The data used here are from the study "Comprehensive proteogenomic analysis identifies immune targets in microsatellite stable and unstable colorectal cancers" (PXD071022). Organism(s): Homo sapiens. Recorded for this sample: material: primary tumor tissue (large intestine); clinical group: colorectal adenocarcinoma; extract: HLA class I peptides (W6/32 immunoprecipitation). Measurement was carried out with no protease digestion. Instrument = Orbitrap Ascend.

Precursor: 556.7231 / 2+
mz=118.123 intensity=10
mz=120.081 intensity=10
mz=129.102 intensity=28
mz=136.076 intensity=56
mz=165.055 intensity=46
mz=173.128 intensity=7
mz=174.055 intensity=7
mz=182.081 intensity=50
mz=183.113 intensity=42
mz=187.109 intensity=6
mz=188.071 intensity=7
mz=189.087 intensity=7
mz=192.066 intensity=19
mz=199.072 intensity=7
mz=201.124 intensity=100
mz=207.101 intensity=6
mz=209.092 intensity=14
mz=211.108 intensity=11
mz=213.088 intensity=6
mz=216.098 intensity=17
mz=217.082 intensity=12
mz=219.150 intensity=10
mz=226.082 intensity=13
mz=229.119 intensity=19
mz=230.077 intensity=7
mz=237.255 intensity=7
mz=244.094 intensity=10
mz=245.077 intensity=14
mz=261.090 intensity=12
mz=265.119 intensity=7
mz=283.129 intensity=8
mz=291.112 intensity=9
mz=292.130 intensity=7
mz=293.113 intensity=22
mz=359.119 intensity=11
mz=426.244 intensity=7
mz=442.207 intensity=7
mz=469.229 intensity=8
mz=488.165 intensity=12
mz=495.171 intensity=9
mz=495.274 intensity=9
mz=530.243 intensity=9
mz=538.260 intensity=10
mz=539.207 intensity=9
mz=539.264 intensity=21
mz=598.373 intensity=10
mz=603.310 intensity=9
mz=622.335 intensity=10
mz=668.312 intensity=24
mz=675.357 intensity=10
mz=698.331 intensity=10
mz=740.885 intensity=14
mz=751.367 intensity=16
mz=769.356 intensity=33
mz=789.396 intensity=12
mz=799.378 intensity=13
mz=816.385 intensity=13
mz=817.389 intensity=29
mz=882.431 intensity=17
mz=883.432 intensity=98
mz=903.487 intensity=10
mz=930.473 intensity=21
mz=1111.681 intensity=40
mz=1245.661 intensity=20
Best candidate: NEDELDNTY (very strong, 99%)
Modifications: none
Calculated mass: 1111.4306 Da
Share of listed intensity explained: 17%
Bond coverage: 5 of 8
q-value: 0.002
Organism: Homo sapiens
Observed mass: 1111.432 Da
Order not shown by the fragments: N1-E2, L5-N7
Fragment matches: 136.076 imm(Y) | 182.081 y1 | 216.098 a2 | 226.082 b2-18 | 244.094 b2 | 265.119 y2-18 | 283.129 y2 | 359.119 b3 | 488.165 b4 | 495.171 y4-17